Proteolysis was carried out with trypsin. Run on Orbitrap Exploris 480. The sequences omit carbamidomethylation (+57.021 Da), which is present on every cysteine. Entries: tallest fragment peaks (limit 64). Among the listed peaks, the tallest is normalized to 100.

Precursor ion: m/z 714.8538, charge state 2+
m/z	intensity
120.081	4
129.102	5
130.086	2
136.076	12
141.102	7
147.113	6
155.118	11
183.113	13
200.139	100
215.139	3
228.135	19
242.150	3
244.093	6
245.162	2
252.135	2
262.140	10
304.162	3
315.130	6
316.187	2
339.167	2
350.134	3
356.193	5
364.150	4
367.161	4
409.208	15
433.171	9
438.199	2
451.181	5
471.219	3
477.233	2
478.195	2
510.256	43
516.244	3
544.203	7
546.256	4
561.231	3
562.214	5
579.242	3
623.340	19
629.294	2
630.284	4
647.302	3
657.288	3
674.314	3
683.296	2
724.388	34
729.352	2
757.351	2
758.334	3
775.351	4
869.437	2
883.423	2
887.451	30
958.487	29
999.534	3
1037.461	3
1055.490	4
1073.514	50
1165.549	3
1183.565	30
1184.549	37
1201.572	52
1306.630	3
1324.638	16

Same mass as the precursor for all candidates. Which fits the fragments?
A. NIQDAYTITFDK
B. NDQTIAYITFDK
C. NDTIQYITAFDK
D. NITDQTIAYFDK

NIQDAYTITFDK, choice A.

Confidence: 99%
Ions assigned: 120.081 -> imm F, 129.102 -> y1-H2O, 130.086 -> y1-NH3, 136.076 -> imm Y, 147.113 -> y1, 200.139 -> a2, 215.139 -> internal TI, 228.135 -> b2, 242.150 -> internal IQ, 244.093 -> internal QD, 262.140 -> y2, 315.130 -> internal QDA, 316.187 -> internal TIT, 339.167 -> b3-NH3, 350.134 -> internal DAY, 356.193 -> b3, 364.150 -> internal TFD, 409.208 -> y3, 451.181 -> internal DAYT, 471.219 -> b4, 477.233 -> internal ITFD, 478.195 -> internal QDAY, 510.256 -> y4, 623.340 -> y5, 724.388 -> y6, 869.437 -> y7-H2O, 887.451 -> y7, 958.487 -> y8, 1073.514 -> y9, 1183.565 -> y10-H2O, 1184.549 -> y10-NH3, 1201.572 -> y10